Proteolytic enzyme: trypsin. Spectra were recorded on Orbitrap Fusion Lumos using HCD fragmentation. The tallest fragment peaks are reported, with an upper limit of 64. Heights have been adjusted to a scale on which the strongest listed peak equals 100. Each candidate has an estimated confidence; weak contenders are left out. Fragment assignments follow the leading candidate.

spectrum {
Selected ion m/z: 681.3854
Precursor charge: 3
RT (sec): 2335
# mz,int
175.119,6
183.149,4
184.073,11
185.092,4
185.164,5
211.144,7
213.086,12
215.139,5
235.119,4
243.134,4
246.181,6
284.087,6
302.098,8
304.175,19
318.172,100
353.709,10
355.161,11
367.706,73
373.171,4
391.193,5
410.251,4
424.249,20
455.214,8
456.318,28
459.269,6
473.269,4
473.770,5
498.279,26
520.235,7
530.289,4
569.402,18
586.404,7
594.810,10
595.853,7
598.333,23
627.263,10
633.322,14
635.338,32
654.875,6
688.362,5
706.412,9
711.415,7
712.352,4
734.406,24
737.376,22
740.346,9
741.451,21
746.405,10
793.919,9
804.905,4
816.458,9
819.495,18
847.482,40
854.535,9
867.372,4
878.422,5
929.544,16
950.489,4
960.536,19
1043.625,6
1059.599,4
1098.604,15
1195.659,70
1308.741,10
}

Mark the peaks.
246.181  y2
456.318  y4
569.402  y5
741.451  y7
854.535  y8
1098.604  y10
1195.659  y11
598.333  y11(2+)
1308.741  y12
654.875  y12(2+)
498.279  b4
635.338  b5
318.172  b5(2+)
734.406  b6
367.706  b6(2+)
424.249  b7(2+)
530.289  b9(2+)
594.810  b10(2+)
737.376  b13(2+)
793.919  b14(2+)
706.412  a6
183.149  internal-LP-CO
185.092  internal-PD-CO
211.144  internal-LP
213.086  internal-PD
215.139  internal-EL-CO
243.134  internal-EL
455.214  internal-LPDE
627.263  internal-PDELGD

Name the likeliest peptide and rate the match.
RNNLHVLPDELGDLPLVK
ID confidence: very strong, 99%

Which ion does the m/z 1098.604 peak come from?
The ion y10 gives the peak at m/z 1098.604; it corresponds to the last 10 residues (DELGDLPLVK), charge 1+.

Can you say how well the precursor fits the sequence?
Theory gives m/z 681.3846; the error is then +1.1 ppm.